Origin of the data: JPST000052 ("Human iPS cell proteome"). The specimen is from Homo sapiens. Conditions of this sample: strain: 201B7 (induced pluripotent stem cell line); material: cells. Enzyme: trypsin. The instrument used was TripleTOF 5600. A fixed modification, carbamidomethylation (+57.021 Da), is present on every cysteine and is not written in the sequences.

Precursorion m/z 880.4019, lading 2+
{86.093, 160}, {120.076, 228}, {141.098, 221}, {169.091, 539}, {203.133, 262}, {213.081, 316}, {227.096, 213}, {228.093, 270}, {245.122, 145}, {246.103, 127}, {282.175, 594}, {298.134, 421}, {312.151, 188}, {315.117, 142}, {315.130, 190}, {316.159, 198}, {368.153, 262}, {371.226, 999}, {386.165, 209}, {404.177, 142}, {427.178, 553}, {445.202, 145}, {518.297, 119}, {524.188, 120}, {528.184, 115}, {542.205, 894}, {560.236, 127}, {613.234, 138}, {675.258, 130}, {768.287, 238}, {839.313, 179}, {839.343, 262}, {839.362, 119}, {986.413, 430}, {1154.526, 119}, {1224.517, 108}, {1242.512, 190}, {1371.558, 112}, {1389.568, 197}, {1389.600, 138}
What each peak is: y4 (371.226) | y5 (518.297) | b5 (404.177) | b13 (1242.512) | b14 (1389.568) | b4-H2O (315.130) | b5-H2O (386.165) | b13-H2O (1224.517) | b14-H2O (1371.558) | int PDVD (427.178) | int PDVDD (542.205)
Peptide matches:
1. SSASAPDVDDPEAFPALA | toss-up